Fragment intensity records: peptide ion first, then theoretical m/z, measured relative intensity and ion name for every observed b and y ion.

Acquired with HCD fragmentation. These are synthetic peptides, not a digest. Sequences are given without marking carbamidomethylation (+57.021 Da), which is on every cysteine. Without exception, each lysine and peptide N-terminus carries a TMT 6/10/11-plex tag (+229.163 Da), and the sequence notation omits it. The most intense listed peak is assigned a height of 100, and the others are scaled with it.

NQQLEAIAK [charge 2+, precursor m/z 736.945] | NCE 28
BEGIN PEAKS
- 344.213 | 54 = b1
- 376.276 | 78 = y1
- 447.313 | 100 = y2
- 472.272 | 46 = b2
- 560.397 | 42 = y3
- 600.330 | 56 = b3
- 631.434 | 71 = y4
- 713.414 | 50 = b4
- 760.477 | 63 = y5
- 842.457 | 61 = b5
- 873.561 | 45 = y6
- 913.494 | 39 = b6
- 1001.619 | 20 = y7
- 1026.578 | 41 = b7
- 1097.615 | 27 = b8
- 1129.678 | 16 = y8
END PEAKS

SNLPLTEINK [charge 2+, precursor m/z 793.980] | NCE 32
BEGIN PEAKS
- 317.202 | 21 = b1
- 376.276 | 26 = y1
- 417.250 | 1 = y5++
- 431.245 | 73 = b2
- 490.319 | 37 = y2
- 522.319 | 3 = y7++
- 544.329 | 88 = b3
- 578.861 | 2 = y8++
- 603.403 | 28 = y3
- 641.382 | 6 = b4
- 732.445 | 15 = y4
- 754.466 | 17 = b5
- 833.493 | 23 = y5
- 855.514 | 12 = b6
- 946.577 | 9 = y6
- 984.556 | 20 = b7
- 1043.630 | 100 = y7
- 1097.640 | 10 = b8
- 1156.714 | 9 = y8
- 1211.683 | 7 = b9
- 1270.757 | 7 = y9
END PEAKS

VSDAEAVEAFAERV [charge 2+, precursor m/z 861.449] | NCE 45
BEGIN PEAKS
- 118.086 | 3 = y1
- 274.187 | 37 = y2
- 329.239 | 56 = b1
- 403.230 | 4 = y3
- 416.271 | 17 = b2
- 474.267 | 8 = y4
- 531.298 | 100 = b3
- 602.335 | 33 = b4
- 621.336 | 5 = y5
- 692.373 | 24 = y6
- 731.377 | 87 = b5
- 802.414 | 94 = b6
- 821.415 | 6 = y7
- 901.483 | 22 = b7
- 920.484 | 3 = y8
- 991.521 | 8 = y9
- 1030.525 | 15 = b8
- 1101.562 | 6 = b9
- 1120.563 | 2 = y10
- 1191.600 | 11 = y11
- 1393.659 | 4 = y13
END PEAKS

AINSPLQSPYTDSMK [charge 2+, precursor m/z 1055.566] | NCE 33
BEGIN PEAKS
- 301.207 | 59 = b1
- 376.276 | 50 = y1
- 414.291 | 51 = b2
- 507.316 | 15 = y2
- 528.334 | 59 = b3
- 594.348 | 100 = y3
- 615.366 | 80 = b4
- 709.375 | 18 = y4
- 712.419 | 3 = b5
- 748.387 | 6 = y11++
- 791.903 | 2 = y12++
- 810.423 | 19 = y5
- 825.503 | 21 = b6
- 953.562 | 45 = b7
- 973.486 | 5 = y6
- 1040.594 | 38 = b8
- 1070.539 | 75 = y7
- 1157.571 | 39 = y8
- 1285.630 | 12 = y9
- 1300.710 | 3 = b10
- 1398.714 | 3 = y10
- 1495.766 | 23 = y11
- 1516.785 | 10 = b12
- 1582.798 | 5 = y12
- 1696.841 | 6 = y13
- 1809.925 | 2 = y14
END PEAKS

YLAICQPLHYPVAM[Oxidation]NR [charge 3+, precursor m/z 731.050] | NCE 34
BEGIN PEAKS
- 175.119 | 9 = y1
- 289.162 | 2 = y2
- 352.181 | 2 = y6++
- 393.234 | 13 = b1
- 433.713 | 2 = y7++
- 502.243 | 15 = y8++
- 506.318 | 15 = b2
- 507.234 | 2 = y4
- 577.355 | 56 = b3
- 606.303 | 5 = y5
- 607.311 | 12 = y10++
- 663.366 | 63 = b9++
- 690.439 | 78 = b4
- 703.356 | 100 = y6
- 744.897 | 23 = b10++
- 751.356 | 1 = y12++
- 793.424 | 1 = b11++
- 842.958 | 5 = b12++
- 850.469 | 27 = b5
- 866.419 | 33 = y7
- 878.476 | 2 = b13++
- 899.958 | 1 = y15++
- 978.528 | 51 = b6
- 1003.478 | 16 = y8
- 1075.581 | 2 = b7
- 1116.562 | 2 = y9
- 1188.665 | 28 = b8
- 1213.615 | 6 = y10
END PEAKS

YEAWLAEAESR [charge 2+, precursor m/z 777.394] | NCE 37
BEGIN PEAKS
- 175.119 | 47 = y1
- 262.151 | 100 = y2
- 391.194 | 6 = y3
- 393.234 | 39 = b1
- 462.231 | 49 = y4
- 522.276 | 70 = b2
- 591.273 | 8 = y5
- 593.313 | 75 = b3
- 662.310 | 22 = y6
- 775.394 | 20 = y7
- 779.393 | 84 = b4
- 892.477 | 49 = b5
- 961.474 | 19 = y8
- 963.514 | 30 = b6
- 1032.511 | 35 = y9
- 1092.556 | 25 = b7
- 1161.553 | 24 = y10
- 1163.593 | 12 = b8
- 1292.636 | 8 = b9
END PEAKS

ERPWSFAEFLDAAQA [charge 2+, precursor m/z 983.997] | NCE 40
BEGIN PEAKS
- 218.114 | 8 = y2
- 359.213 | 7 = b1
- 515.314 | 12 = b2
- 552.295 | 22 = b7++
- 616.817 | 94 = b8++
- 690.351 | 43 = b9++
- 746.893 | 11 = b10++
- 804.406 | 100 = b11++
- 804.894 | 63 = y14++
- 839.925 | 8 = b12++
- 885.478 | 2 = b5
- 1032.546 | 5 = b6
- 1103.583 | 6 = b7
- 1232.626 | 30 = b8
- 1379.695 | 7 = b9
- 1452.679 | 2 = y13
- 1607.806 | 10 = b11
- 1608.781 | 8 = y14
END PEAKS

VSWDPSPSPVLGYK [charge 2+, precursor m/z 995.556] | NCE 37
BEGIN PEAKS
- 329.239 | 33 = b1
- 376.276 | 25 = y1
- 416.271 | 28 = b2
- 539.339 | 13 = y2
- 596.361 | 39 = y3
- 602.350 | 10 = b3
- 709.445 | 25 = y4
- 717.377 | 100 = b4
- 808.513 | 2 = y5
- 814.430 | 3 = b5
- 901.462 | 9 = b6
- 905.566 | 25 = y6
- 992.598 | 4 = y7
- 1085.547 | 5 = b8
- 1089.651 | 18 = y8
- 1176.683 | 4 = y9
- 1273.735 | 24 = y10
- 1281.668 | 2 = b10
- 1388.762 | 2 = y11
- 1394.752 | 1 = b11
- 1661.874 | 1 = y13
END PEAKS

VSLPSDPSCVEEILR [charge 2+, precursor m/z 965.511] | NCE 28
BEGIN PEAKS
- 175.119 | 9 = y1
- 288.203 | 2 = y2
- 329.239 | 20 = b1
- 401.287 | 5 = y3
- 416.271 | 31 = b2
- 529.355 | 31 = b3
- 530.330 | 7 = y4
- 659.372 | 1 = y5
- 701.338 | 2 = y12++
- 713.440 | 2 = b5
- 758.441 | 1 = y6
- 828.466 | 49 = b6
- 918.471 | 1 = y7
- 1005.503 | 1 = y8
- 1012.551 | 2 = b8
- 1102.556 | 100 = y9
- 1172.582 | 2 = b9
- 1217.583 | 2 = y10
- 1304.615 | 2 = y11
- 1401.668 | 36 = y12
- 1514.752 | 4 = y13
- 1529.735 | 3 = b12
- 1601.784 | 11 = y14
- 1642.820 | 1 = b13
- 1755.904 | 2 = b14
END PEAKS

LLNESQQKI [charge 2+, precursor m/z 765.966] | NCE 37
BEGIN PEAKS
- 343.254 | 100 = b1
- 456.338 | 45 = b2
- 489.360 | 31 = y2
- 570.381 | 24 = b3
- 617.418 | 26 = y3
- 699.424 | 31 = b4
- 700.419 | 35 = b8++
- 745.477 | 14 = y4
- 786.456 | 19 = b5
- 832.509 | 31 = y5
- 914.514 | 20 = b6
- 961.552 | 15 = y6
- 1042.573 | 23 = b7
- 1075.594 | 37 = y7
- 1188.679 | 35 = y8
END PEAKS

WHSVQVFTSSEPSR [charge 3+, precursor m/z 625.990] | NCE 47
BEGIN PEAKS
- 175.119 | 40 = y1
- 262.151 | 5 = y2
- 277.158 | 100 = b2++
- 288.143 | 2 = y5++
- 320.674 | 100 = b3++
- 359.204 | 66 = y3
- 370.208 | 10 = b4++
- 416.250 | 51 = b1
- 434.237 | 12 = b5++
- 488.246 | 4 = y4
- 553.308 | 42 = b2
- 575.278 | 7 = y5
- 640.340 | 33 = b3
- 662.310 | 12 = y6
- 739.409 | 10 = b4
- 763.358 | 12 = y7
- 867.467 | 3 = b5
- 910.427 | 8 = y8
- 1009.495 | 2 = y9
END PEAKS